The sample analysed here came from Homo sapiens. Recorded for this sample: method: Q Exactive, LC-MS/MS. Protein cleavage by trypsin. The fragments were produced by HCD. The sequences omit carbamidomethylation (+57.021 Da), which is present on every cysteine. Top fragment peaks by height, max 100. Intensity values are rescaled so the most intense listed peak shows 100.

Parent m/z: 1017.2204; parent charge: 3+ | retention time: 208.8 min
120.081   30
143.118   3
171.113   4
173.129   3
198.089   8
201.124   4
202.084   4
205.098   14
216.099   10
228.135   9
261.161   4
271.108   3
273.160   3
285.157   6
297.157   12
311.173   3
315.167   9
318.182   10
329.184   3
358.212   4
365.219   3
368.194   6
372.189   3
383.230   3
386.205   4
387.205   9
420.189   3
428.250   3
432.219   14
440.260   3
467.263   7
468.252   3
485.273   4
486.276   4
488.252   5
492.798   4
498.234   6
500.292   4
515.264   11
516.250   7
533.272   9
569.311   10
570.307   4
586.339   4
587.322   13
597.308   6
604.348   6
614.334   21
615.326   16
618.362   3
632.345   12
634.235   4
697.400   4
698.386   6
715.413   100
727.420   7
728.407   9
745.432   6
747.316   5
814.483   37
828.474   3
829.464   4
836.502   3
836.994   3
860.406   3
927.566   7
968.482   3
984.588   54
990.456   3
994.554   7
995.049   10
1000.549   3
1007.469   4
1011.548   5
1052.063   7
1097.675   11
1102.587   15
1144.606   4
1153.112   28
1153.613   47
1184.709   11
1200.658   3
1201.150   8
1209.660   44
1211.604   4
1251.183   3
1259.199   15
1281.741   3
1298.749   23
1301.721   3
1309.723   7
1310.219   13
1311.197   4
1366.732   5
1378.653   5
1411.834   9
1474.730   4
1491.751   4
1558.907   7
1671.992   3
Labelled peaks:
y6: 715.41
y9: 984.59
y21^2+ M+1: 1153.61
y22^2+: 1209.66
y7: 814.48
imm. F: 120.08
y21^2+: 1153.11
y12: 1298.75
b6-18: 614.33
y20^2+: 1102.59
y23^2+: 1259.20
b2: 205.10
y24^2+ M+1: 1310.22
b6: 632.35
internal NTV-18: 297.16
y11: 1184.71
b5-18: 515.26
y10: 1097.68
internal NT: 216.10
b3: 318.18
internal PSVRE: 569.31
y18^2+ M+1: 995.05
internal LN: 228.14
internal NTV: 315.17
b5: 533.27
y13: 1411.83
b7-17: 728.41
y22-17^2+: 1201.15
internal NT-18: 198.09
b7-18: 727.42
y8: 927.57
b5-17: 516.25
y24^2+: 1309.72
y19^2+: 1052.06
y14: 1558.91
y18^2+: 994.55
b7: 745.43
internal GLN: 285.16
a6: 604.35
y6-17: 698.39
precursor-17^3+: 1011.55
y25^2+: 1366.73
b13: 1378.65
y21-17^2+: 1144.61
b14: 1491.75
internal TV: 201.12
internal GLNT: 386.21
internal GL: 171.11
y6^2+: 358.21
y6-18: 697.40
internal NS: 202.08
y9^2+: 492.80
b14-17: 1474.73
internal LF: 261.16
internal LNT-18: 311.17
internal GL-28: 143.12
y15: 1671.99
b8-18: 828.47
y15^2+: 836.50
y22-18^2+: 1200.66
internal LNT: 329.18
y5: 618.36
internal TV-28: 173.13
internal LNTV: 428.25
internal NSIG: 372.19
internal VPSV: 383.23
Matches:
1) FGLNTVLTTDNSDLFINSIGIVPSVREK	very strong
Calculated monoisotopic mass: 3048.6132 Da | Precursor error: +8.6 ppm | Explained intensity: 82% | Protein match: Prenylcysteine oxidase 1 (PCYOX1, Q9UHG3) | Position in protein: 365-392 | Protein's organism: Homo sapiens